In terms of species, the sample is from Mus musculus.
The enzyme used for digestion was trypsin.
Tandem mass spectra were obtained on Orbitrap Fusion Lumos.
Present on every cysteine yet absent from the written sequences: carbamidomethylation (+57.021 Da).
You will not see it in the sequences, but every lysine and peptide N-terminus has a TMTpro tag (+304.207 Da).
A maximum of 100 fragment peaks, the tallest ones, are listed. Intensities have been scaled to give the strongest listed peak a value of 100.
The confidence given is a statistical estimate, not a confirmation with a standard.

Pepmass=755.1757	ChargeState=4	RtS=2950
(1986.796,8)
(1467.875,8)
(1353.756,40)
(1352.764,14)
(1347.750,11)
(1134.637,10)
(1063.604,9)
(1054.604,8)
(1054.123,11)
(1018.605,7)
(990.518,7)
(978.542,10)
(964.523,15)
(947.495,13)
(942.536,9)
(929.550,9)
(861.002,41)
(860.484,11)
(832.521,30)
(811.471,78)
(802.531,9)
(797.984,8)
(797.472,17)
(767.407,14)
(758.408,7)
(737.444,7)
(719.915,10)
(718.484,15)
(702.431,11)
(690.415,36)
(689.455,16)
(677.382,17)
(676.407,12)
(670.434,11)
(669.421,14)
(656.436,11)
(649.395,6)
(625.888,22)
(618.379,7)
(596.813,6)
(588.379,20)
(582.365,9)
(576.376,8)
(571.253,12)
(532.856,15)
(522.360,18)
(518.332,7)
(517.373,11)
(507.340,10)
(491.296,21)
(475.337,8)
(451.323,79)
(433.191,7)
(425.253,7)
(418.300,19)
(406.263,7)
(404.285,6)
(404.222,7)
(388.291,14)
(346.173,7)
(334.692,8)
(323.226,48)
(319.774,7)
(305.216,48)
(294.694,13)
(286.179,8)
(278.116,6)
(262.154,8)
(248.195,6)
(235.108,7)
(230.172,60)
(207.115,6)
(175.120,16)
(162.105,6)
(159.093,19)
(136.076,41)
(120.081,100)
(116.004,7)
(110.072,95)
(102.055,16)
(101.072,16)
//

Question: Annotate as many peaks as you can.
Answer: 451.323 -> y1; 588.379 -> y2; 294.694 -> y2++; 702.431 -> y3; 425.253 -> y4++; 964.523 -> y5; 1063.604 -> y6; 1134.637 -> y7; 418.300 -> b1; 517.373 -> b2; 475.337 -> b3++; 532.856 -> b4++; 625.888 -> b6++; 690.415 -> b7++; 811.471 -> b9++; 861.002 -> b10++; 942.536 -> b11++; 286.179 -> y2-NH3++; 947.495 -> y5-NH3; 1018.605 -> b13-H2O++; 207.115 -> internal YA-CO; 235.108 -> internal YA; 102.055 -> immonium E; 110.072 -> immonium H; 120.081 -> immonium F; 136.076 -> immonium Y; 305.216 -> tag ion

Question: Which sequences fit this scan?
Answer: IVKDGEEEIVYAVDFNHK
Posterior probability: 99%

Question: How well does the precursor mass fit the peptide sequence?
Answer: Error in ppm: +1.5 (calculated m/z 755.1746).

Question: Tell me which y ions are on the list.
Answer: y1, y2, y3, y4, y5, y6 and y7.